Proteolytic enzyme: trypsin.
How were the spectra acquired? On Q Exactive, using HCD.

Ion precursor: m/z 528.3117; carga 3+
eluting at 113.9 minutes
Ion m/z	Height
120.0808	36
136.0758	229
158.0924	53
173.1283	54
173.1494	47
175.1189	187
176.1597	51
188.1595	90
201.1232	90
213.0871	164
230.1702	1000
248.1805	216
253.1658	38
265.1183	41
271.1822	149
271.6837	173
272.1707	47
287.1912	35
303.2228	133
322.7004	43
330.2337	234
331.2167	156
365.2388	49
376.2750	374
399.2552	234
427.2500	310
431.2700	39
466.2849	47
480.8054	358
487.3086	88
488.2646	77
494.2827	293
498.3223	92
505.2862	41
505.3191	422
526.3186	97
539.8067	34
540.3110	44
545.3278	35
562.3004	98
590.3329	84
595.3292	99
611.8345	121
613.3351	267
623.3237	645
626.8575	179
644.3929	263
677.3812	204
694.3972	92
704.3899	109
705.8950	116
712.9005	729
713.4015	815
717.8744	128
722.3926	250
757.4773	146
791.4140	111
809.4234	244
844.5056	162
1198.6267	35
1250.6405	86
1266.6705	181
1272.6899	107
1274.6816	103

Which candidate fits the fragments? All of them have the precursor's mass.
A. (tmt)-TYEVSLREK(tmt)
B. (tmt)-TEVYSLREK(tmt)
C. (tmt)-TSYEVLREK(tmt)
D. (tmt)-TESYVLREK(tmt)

Option A: (tmt)-TYEVSLREK(tmt).

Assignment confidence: 99%
Ion assignments: 136.0758 = Imm-Y | 230.1702 = cleaved tag | 253.1658 = y2++ | 303.2228 = a1+ | 322.7004 = y3-NH3++ | 331.2167 = b1+ | 376.2750 = y1+ | 431.2700 = y5++ | 466.2849 = a2+ | 480.8054 = y6++ | 487.3086 = y2-H2O+ | 494.2827 = b2+ | 505.3191 = y2+ | 539.8067 = b7++ | 540.3110 = b7++ iso1 | 545.3278 = y7++ | 595.3292 = a3+ | 623.3237 = b3+ | 626.8575 = y8++ | 644.3929 = y3-NH3+ | 694.3972 = a4+ | 704.3899 = b4-H2O+ | 722.3926 = b4+ | 757.4773 = y4-NH3+ | 791.4140 = b5-H2O+ | 809.4234 = b5+ | 844.5056 = y5-NH3+